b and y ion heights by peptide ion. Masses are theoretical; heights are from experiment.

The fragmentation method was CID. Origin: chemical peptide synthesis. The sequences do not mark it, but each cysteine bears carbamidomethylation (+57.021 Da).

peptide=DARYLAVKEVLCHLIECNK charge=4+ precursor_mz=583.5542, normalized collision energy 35
172.090|1 (b3^2)
187.071|11 (b2)
211.097|15 (y3^2)
261.156|27 (y2)
305.157|4 (y7^3)
306.512|4 (b8^3)
310.164|6 (b5^2)
332.160|35 (y5^2)
343.172|19 (b3)
345.682|19 (b6^2)
358.500|18 (y8^3)
382.549|6 (b10^3)
388.702|35 (y6^2)
395.216|14 (b7^2)
396.195|26 (y9^3)
420.243|7 (b11^3)
421.186|144 (y3)
429.218|6 (y10^3)
457.232|151 (y7^2)
506.236|46 (b4)
514.930|288 (y12^3)
519.273|942 (b13^3)
523.785|159 (b9^2)
537.247|122 (y8^2)
547.953|277 (y13^3)
550.229|333 (y4)
556.968|321 (b14^3)
571.632|212 (y14^3)
573.319|68 (b10^2)
593.789|114 (y9^2)
594.663|75 (b15^3)
619.320|132 (b5)
637.677|120 (b16^3)
643.323|148 (y10^2)
663.313|999 (y5)
690.357|389 (b6)
691.020|207 (b17^3)
707.844|557 (y11^2)
709.877|222 (b12^2)
715.715|20 (y17^3)
729.035|53 (b18^3)
739.394|21 (y18^3)
771.892|351 (y12^2)
776.397|426 (y6)
778.406|799 (b13^2)
789.425|702 (b7)
821.426|56 (y13^2)
834.948|95 (b14^2)
856.945|21 (y14^2)
891.490|100 (b15^2)
913.456|79 (y7)
913.487|79 (y15^2)
917.520|56 (b8)
956.011|37 (b16^2)
1046.563|6 (b9)
1073.487|31 (y8)
1108.588|2 (y18^2)
1145.631|2 (b10)
1186.571|15 (y9)
1285.639|5 (y10)
1414.682|3 (y11)
1418.746|2 (b12)

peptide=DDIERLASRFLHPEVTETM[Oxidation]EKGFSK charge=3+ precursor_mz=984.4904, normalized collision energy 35
315.148|10 (b5^2)
344.145|11 (b3)
348.190|7 (y6^2)
381.213|74 (y3)
407.209|12 (b7^2)
438.235|330 (y4)
472.231|30 (y8^2)
473.188|12 (b4)
528.775|65 (b9^2)
566.330|237 (y5)
587.276|43 (y10^2)
602.309|64 (b10^2)
629.289|39 (b5)
636.811|38 (y11^2)
658.852|143 (b11^2)
695.372|95 (y6)
701.332|23 (y12^2)
727.381|999 (b12^2)
742.373|40 (b6)
749.858|60 (y13^2)
775.907|86 (b13^2)
813.410|118 (b7)
818.388|182 (y14^2)
840.429|499 (b14^2)
842.408|149 (y7)
874.930|115 (y15^2)
889.963|350 (b15^2)
940.487|536 (b16^2)
943.455|417 (y8)
948.464|349 (y16^2)
1005.008|485 (b17^2)
1026.515|41 (y17^2)
1055.532|96 (b18^2)
1056.543|147 (b9)
1070.031|70 (y18^2)
1072.498|63 (y9)
1105.549|124 (y19^2)
1129.050|146 (b19^2)
1162.091|490 (y20^2)
1173.546|125 (y10)
1193.571|561 (b20^2)
1203.612|81 (b10)
1240.142|40 (y21^2)
1257.618|394 (b21^2)
1272.614|140 (y11)
1286.129|53 (b22^2)
1304.663|26 (y22^2)
1316.696|67 (b11)
1359.663|90 (b23^2)
1361.205|78 (y23^2)
1401.657|20 (y12)
1403.179|42 (b24^2)
1418.719|19 (y24^2)
1453.755|37 (b12)
1498.709|184 (y13)
1550.807|9 (b13)
1635.768|24 (y14)
1679.850|5 (b14)
1895.921|2 (y16)

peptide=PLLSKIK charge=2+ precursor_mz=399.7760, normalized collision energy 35
147.113|25 (y1)
211.144|356 (b2)
238.166|1 (y4^2)
260.197|25 (y2)
270.181|1 (b5^2)
294.708|3 (y5^2)
324.228|74 (b3)
326.723|6 (b6^2)
351.250|15 (y6^2)
388.292|18 (y3)
411.260|15 (b4)
475.324|208 (y4)
539.355|46 (b5)
588.408|999 (y5)
652.439|84 (b6)
701.492|169 (y6)

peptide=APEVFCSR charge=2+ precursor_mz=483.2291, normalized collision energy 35
169.097|103 (b2)
175.119|13 (y1)
262.151|109 (y2)
285.129|88 (y4^2)
298.140|182 (b3)
397.208|239 (b4)
399.184|19 (y6^2)
422.182|232 (y3)
447.711|999 (y7^2)
544.277|67 (b5)
569.250|694 (y4)
668.318|402 (y5)
704.307|50 (b6)
791.339|13 (b7)
797.361|377 (y6)
894.414|12 (y7)

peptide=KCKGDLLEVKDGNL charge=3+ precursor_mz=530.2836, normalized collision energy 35
209.118|9 (b3^2)
237.628|8 (b4^2)
246.145|34 (y2)
289.133|32 (b2)
295.142|75 (b5^2)
303.166|3 (y3)
323.182|17 (y6^2)
351.684|80 (b6^2)
387.703|7 (y7^2)
408.226|550 (b7^2)
417.228|230 (b3)
418.193|54 (y4)
444.245|111 (y8^2)
472.747|190 (b8^2)
474.249|115 (b4)
500.787|65 (y9^2)
522.281|241 (b9^2)
546.288|217 (y5)
558.301|27 (y10^2)
586.329|99 (b10^2)
586.812|83 (y11^2)
589.276|118 (b5)
643.842|83 (b11^2)
645.357|523 (y6)
650.859|21 (y12^2)
672.353|198 (b12^2)
702.360|145 (b6)
729.375|957 (b13^2)
730.874|999 (y13^2)
774.399|516 (y7)
815.444|86 (b7)
887.483|65 (y8)
944.487|40 (b8)
1000.567|16 (y9)
1043.555|27 (b9)
1172.616|3 (y11)

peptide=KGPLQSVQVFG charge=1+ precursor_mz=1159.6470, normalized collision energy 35
396.261|55 (b4)
450.235|16 (y4)
524.319|78 (b5)
549.303|7 (y5)
611.351|48 (b6)
636.335|6 (y6)
710.420|319 (b7)
764.394|32 (y7)
838.478|227 (b8)
877.478|2 (y8)
937.547|999 (b9)
974.531|59 (y9)
1031.552|149 (y10)
1084.615|886 (b10)

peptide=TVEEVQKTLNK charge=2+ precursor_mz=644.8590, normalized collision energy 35
201.123|105 (b2)
261.156|139 (y2)
302.195|6 (y5^2)
330.166|66 (b3)
366.224|2 (y6^2)
374.240|92 (y3)
407.719|1 (b7^2)
415.758|29 (y7^2)
458.243|37 (b8^2)
459.209|204 (b4)
475.287|300 (y4)
480.280|124 (y8^2)
514.785|8 (b9^2)
544.801|999 (y9^2)
558.277|117 (b5)
571.806|9 (b10^2)
594.335|86 (y10^2)
603.382|278 (y5)
686.336|76 (b6)
731.441|363 (y6)
814.430|66 (b7)
830.509|346 (y7)
915.478|121 (b8)
959.552|339 (y8)
1028.562|199 (b9)
1088.595|599 (y9)
1142.605|173 (b10)
1187.663|3 (y10)

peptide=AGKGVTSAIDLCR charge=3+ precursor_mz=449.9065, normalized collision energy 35
129.066|19 (b2)
129.084|19 (b3^2)
175.119|50 (y1)
207.129|4 (b5^2)
224.620|29 (y3^2)
257.161|56 (b3)
282.134|118 (y4^2)
301.169|25 (b7^2)
314.182|20 (b4)
335.150|161 (y2)
336.687|270 (b8^2)
338.676|462 (y5^2)
374.195|91 (y6^2)
393.229|699 (b9^2)
413.251|136 (b5)
417.711|35 (y7^2)
448.234|1 (y3)
450.743|1 (b10^2)
468.234|30 (y8^2)
507.285|111 (b11^2)
514.298|42 (b6)
517.769|9 (y9^2)
546.279|32 (y10^2)
563.261|999 (y4)
587.300|51 (b12^2)
601.330|90 (b7)
672.367|517 (b8)
676.345|208 (y5)
747.382|18 (y6)
785.452|52 (b9)
834.414|4 (y7)
900.479|19 (b10)
1013.563|1 (b11)

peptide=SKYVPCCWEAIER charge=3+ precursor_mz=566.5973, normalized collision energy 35
175.119|8 (y1)
209.126|1 (y3^2)
216.134|9 (b2)
288.163|2 (b5^2)
304.162|16 (y2)
309.166|2 (y5^2)
368.178|8 (b6^2)
379.198|4 (b3)
402.206|13 (y6^2)
417.246|26 (y3)
448.194|22 (b7^2)
478.266|336 (b4)
482.221|18 (y7^2)
488.283|66 (y4)
541.233|43 (b8^2)
562.237|1 (y8^2)
575.319|5 (b5)
605.755|64 (b9^2)
610.763|999 (y9^2)
617.325|49 (y5)
641.273|34 (b10^2)
660.297|12 (y10^2)
697.815|19 (b11^2)
735.349|13 (b6)
741.829|35 (y11^2)
762.336|16 (b12^2)
803.405|28 (y6)
895.380|9 (b7)
963.435|10 (y7)
1081.459|3 (b8)
1123.466|1 (y8)
1210.502|1 (b9)
1220.519|1 (y9)
1281.539|1 (b10)

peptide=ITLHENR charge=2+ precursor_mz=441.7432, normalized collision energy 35
175.119|24 (y1)
215.139|132 (b2)
233.145|1 (b4^2)
278.135|483 (y4^2)
289.162|310 (y2)
297.666|1 (b5^2)
328.223|3 (b3)
334.677|999 (y5^2)
354.687|3 (b6^2)
385.201|838 (y6^2)
418.204|427 (y3)
465.282|90 (b4)
555.263|791 (y4)
594.325|171 (b5)
668.347|624 (y5)
708.367|17 (b6)
769.395|121 (y6)

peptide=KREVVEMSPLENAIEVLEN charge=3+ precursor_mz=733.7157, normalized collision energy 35
257.161|1 (b4^2)
262.103|24 (y2)
285.203|1 (b2)
306.695|2 (b5^2)
371.216|4 (b6^2)
375.187|26 (y3)
436.737|22 (b7^2)
474.256|13 (y4)
480.253|25 (b8^2)
513.314|2 (b4)
585.321|31 (b10^2)
603.298|28 (y5)
612.383|12 (b5)
649.842|24 (b11^2)
706.864|13 (b12^2)
716.383|17 (y6)
741.425|3 (b6)
742.382|19 (b13^2)
787.420|21 (y7)
798.924|104 (b14^2)
863.446|161 (b15^2)
872.466|13 (b7)
901.463|19 (y8)
912.980|445 (b16^2)
959.498|3 (b8)
969.522|660 (b17^2)
1030.505|6 (y9)
1034.043|999 (b18^2)
1056.551|1 (b9)
1143.589|1 (y10)
1169.635|1 (b10)
1240.642|14 (y11)
1298.677|1 (b11)
1327.674|7 (y12)
1412.720|1 (b12)
1458.714|1 (y13)
1587.757|1 (y14)
1596.841|1 (b14)

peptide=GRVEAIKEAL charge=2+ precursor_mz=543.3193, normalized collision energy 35
203.139|36 (y2)
214.130|20 (b2)
257.143|1 (b5^2)
287.184|1 (y5^2)
313.198|19 (b3)
332.182|28 (y3)
377.732|43 (b7^2)
387.224|2 (y7^2)
436.758|2 (y8^2)
442.241|999 (b4)
442.253|999 (b8^2)
460.277|202 (y4)
477.772|797 (b9^2)
513.278|176 (b5)
573.361|41 (y5)
626.362|939 (b6)
644.398|94 (y6)
754.457|526 (b7)
773.440|6 (y7)
872.509|21 (y8)
883.500|84 (b8)
954.537|1 (b9)

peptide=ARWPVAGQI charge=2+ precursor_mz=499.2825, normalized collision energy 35
159.095|4 (imm. W)
228.146|51 (b2)
256.142|8 (b4^2)
260.160|25 (y2)
305.677|1 (b5^2)
317.182|58 (y3)
341.195|14 (b6^2)
388.219|129 (y4)
414.225|231 (b3)
433.735|999 (b8^2)
487.287|19 (y5)
511.278|9 (b4)
584.340|67 (y6)
610.346|242 (b5)
681.383|217 (b6)
738.405|99 (b7)
770.420|92 (y7)
866.463|132 (b8)